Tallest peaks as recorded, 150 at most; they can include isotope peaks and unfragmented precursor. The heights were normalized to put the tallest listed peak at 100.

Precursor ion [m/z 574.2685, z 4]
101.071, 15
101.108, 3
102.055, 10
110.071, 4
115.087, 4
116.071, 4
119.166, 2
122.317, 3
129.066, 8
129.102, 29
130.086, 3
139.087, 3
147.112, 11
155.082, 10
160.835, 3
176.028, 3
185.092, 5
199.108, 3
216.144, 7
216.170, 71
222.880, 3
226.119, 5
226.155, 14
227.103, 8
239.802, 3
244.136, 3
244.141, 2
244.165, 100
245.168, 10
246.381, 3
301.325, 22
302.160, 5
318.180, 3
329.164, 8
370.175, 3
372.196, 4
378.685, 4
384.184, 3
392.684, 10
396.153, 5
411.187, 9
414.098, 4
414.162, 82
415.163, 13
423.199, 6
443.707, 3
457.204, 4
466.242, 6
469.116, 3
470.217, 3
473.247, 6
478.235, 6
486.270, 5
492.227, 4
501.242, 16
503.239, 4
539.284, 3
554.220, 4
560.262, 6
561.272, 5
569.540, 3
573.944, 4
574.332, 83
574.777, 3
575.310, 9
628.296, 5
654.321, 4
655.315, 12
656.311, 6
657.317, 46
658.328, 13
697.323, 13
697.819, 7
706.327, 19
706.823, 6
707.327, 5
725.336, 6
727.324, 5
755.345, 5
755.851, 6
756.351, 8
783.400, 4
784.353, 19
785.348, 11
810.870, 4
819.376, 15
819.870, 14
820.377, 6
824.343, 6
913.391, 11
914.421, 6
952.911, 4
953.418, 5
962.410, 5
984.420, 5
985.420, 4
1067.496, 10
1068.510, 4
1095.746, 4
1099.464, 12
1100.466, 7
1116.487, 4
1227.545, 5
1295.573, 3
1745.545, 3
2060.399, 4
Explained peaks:
mz,ion
147.112,y1
244.165,y2
503.239,y5
560.262,y6
657.317,y7
329.164,y7^2
1067.496,y11
755.851,y15^2
129.066,b2
372.196,b4
501.242,b5
655.315,b7
784.353,b8
392.684,b8^2
913.391,b9
457.204,b9^2
984.420,b10
1099.464,b11
1227.545,b12
706.327,b14^2
819.376,b16^2
129.102,y1-H2O
130.086,y1-NH3
226.155,y2-H2O
953.418,y10-NH3
952.911,y19-H2O^2
697.323,b14-H2O^2
810.870,b16-NH3^2
101.071,a2
473.247,a5
155.082,PG internal
185.092,PS internal
199.108,EP-CO internal
216.144,SR-CO internal
227.103,EP internal
244.141,SR internal
411.187,PSPE internal
414.162,PGSGD internal
101.108,Imm-K
102.055,Imm-E
245.168,y2 M+1
415.163,PGSGD internal M+1
697.819,b14-H2O^2 M+1
706.823,b14^2 M+1
707.327,b14^2 M+2
756.351,y15^2 M+1
819.870,b16^2 M+1
820.377,b16^2 M+2
985.420,b10 M+1
1100.466,b11 M+1
Call: GASREPGEEADKPSPEPGSGDPK
Probability correct: 0.99
Close rivals: none found
PTMs: none
Molecular formula: C94H148N28O39
Theoretical neutral mass: 2293.0458 Da
Mass error: -0.4 ppm
Intensity explained: 61%
Bond coverage: 15 of 22
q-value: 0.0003
Protein: Opioid growth factor receptor-like protein 1 (Ogfrl1, Q8VE52)
Location: 369-391
Species: Mus musculus
Order taken from the database: G1-A2, S3-R4, P6-G7, P13-S14, P15-E16, S19-D21

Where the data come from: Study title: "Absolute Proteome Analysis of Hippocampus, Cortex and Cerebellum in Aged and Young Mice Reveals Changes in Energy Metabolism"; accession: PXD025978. In terms of species, the sample is from Mus musculus. Experimental condition: strain: C57BL/10J; extract: SDS lysate, MED FASP LysC and trypsin digest. For digestion, trypsin was used. Acquired on Q Exactive HF with HCD.